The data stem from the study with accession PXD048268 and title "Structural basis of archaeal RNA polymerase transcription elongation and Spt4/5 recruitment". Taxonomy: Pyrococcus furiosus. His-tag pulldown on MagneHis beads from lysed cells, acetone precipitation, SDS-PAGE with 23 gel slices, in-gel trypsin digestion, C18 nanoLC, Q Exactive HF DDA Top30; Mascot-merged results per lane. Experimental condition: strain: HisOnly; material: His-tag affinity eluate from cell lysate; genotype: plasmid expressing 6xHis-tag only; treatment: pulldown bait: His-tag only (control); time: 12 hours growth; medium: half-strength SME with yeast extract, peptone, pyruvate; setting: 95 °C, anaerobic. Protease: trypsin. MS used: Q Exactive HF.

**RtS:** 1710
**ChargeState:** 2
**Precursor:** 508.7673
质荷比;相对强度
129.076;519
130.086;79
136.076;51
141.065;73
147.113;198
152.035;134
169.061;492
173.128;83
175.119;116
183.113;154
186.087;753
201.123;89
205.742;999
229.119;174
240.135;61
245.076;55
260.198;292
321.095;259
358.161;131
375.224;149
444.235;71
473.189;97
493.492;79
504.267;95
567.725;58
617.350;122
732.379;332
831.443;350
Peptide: GQVDLEDLK [0.99]
Modifications: none | Chemical formula: C43H73N11O17 | Precursor error: +1.4 ppm | Bonds covered: 7 of 8 | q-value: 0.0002 | Protein's organism: Pyrococcus furiosus | Precursor neutral mass: 1015.520 Da
Matched peaks:
  130.086 y1-NH3
  147.113 y1
  169.061 b2-NH3
  186.087 b2
  201.123 internal DL-CO
  229.119 internal DL
  245.076 internal ED
  260.198 y2
  358.161 internal DLE
  375.224 y3
  473.189 internal DLED
  504.267 y4
  617.350 y5
  732.379 y6
  831.443 y7